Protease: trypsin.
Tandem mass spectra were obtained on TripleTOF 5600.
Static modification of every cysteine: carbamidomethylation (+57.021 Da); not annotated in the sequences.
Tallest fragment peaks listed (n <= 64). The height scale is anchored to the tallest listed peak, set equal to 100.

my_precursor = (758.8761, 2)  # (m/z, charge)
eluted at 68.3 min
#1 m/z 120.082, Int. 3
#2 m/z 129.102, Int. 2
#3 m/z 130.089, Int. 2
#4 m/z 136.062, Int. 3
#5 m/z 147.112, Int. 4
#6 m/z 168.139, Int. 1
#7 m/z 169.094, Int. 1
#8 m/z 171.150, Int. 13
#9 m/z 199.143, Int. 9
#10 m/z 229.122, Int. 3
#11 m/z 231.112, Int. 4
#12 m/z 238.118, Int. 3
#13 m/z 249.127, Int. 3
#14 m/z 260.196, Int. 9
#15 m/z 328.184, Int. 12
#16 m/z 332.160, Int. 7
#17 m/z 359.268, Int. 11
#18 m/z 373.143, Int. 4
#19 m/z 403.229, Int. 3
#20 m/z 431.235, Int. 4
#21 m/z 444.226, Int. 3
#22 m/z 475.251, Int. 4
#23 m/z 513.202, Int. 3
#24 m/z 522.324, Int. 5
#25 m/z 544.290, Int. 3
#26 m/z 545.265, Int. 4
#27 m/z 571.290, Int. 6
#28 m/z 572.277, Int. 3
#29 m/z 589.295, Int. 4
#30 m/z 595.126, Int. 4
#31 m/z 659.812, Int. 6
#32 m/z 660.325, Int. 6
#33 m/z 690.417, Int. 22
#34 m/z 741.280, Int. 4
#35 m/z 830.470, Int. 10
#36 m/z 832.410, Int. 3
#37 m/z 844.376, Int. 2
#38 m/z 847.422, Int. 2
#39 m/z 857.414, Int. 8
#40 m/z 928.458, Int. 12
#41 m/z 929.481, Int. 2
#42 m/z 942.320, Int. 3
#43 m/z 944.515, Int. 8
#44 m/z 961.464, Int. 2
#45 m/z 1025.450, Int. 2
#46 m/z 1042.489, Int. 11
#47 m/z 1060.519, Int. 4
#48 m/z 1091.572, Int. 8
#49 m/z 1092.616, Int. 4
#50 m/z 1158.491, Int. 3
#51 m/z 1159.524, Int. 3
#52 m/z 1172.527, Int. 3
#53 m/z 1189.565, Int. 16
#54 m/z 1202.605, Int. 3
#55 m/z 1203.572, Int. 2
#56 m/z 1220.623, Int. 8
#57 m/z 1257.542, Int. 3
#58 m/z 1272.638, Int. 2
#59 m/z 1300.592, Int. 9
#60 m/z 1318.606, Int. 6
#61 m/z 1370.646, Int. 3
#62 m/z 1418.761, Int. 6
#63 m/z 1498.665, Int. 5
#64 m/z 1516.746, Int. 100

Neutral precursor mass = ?
That works out to 1515.738 Da: (m/z − 1.00728) × 2.

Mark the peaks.
120.082 [imm(F)] | 129.102 [y1-H2O] | 147.112 [y1] | 171.150 [a2] | 199.143 [b2] | 260.196 [y2] | 328.184 [b3] | 332.160 [int PAY] | 359.268 [y3] | 475.251 [b4] | 522.324 [y4] | 571.290 [b5-H2O] | 572.277 [b5-NH3] | 589.295 [b5] | 659.812 [y11^2] | 660.325 [b6] | 690.417 [y6] | 830.470 [y8-H3PO4] | 857.414 [y7] | 928.458 [y8] | 944.515 [y9-H3PO4] | 1025.450 [y9-NH3] | 1042.489 [y9] | 1060.519 [b10-H3PO4] | 1091.572 [y10-H3PO4] | 1158.491 [b10] | 1172.527 [y10-NH3] | 1189.565 [y10] | 1220.623 [y11-H3PO4] | 1257.542 [b11] | 1272.638 [b12-H3PO4] | 1300.592 [y11-H2O] | 1318.606 [y11] | 1370.646 [b12] | 1516.746 [precursor]

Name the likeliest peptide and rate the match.
VVEFNAS(+79.97)PAYVLK
Chance of being right: 0.99
Other contenders: n/a

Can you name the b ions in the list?
b2, b3, b4, b5, b6, b10, b11 and b12.

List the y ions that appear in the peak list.
y1, y2, y3, y4, y6, y7, y8, y9, y10 and y11.

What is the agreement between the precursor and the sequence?
The calculated m/z comes out at 758.8760, for an error of +0.1 ppm.